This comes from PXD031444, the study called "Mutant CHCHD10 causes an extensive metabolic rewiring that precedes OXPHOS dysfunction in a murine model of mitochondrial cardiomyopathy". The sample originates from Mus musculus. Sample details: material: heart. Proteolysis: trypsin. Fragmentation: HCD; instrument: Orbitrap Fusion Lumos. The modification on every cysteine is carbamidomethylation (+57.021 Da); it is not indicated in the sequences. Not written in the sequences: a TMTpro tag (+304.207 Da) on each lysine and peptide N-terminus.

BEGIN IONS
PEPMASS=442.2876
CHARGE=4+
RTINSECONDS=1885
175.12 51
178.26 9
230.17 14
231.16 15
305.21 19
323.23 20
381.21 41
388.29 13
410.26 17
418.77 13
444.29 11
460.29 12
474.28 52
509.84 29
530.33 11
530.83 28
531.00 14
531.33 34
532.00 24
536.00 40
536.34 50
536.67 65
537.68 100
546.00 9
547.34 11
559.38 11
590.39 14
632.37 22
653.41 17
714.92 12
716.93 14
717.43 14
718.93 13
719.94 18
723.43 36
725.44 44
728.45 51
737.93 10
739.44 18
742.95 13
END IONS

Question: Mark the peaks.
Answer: 175.12 y_1 +R; 509.84 y_6 2+; 559.38 y_7 2+ +V; 653.41 y_9 2+ +ST; 231.16 b_1 2+ +R; 410.26 b_5 2+; 474.28 b_6 2+ +Q; 530.83 b_7 2+ +L; 590.39 y_2-NH3; 632.37 b_3-NH3; 305.21 tag ion; 531.33 b_7 2+ M+1

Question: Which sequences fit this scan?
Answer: RSTVAQLVKR
Estimated probability: 99%